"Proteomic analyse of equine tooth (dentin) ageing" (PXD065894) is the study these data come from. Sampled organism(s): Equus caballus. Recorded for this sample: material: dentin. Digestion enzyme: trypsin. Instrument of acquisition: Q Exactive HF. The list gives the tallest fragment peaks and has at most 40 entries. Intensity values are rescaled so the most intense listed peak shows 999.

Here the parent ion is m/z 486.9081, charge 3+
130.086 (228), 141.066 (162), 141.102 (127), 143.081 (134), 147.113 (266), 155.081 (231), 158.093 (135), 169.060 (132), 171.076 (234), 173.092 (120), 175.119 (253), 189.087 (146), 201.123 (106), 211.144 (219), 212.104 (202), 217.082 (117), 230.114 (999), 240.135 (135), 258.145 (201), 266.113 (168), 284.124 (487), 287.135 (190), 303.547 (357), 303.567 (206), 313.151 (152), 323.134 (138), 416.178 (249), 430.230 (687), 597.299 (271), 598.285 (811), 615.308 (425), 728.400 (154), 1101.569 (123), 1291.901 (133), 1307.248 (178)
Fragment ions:
230.114	b2
598.285	y6-NH3
430.230	y4
284.124	int. PGE
615.308	y6
597.299	y6-H2O
147.113	y1
416.178	b4
155.081	int. GP
130.086	y1-NH3
212.104	b2-H2O
258.145	y2-H2O
287.135	b3
266.113	int. PGE-H2O
728.400	y7
189.087	int. DT-CO
217.082	int. DT
Interpretation: TQGEVDTIQGPGEK (confidence 99%)
Molecular formula: C60H99N17O25
Monoisotopic mass: 1457.6998 Da
Precursor mass error: +1.8 ppm
Bond coverage: 7 of 13
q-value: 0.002
Measured neutral mass: 1457.702 Da
Order taken from the database: T1-Q2, V5-T7, Q9-G10, P11-E13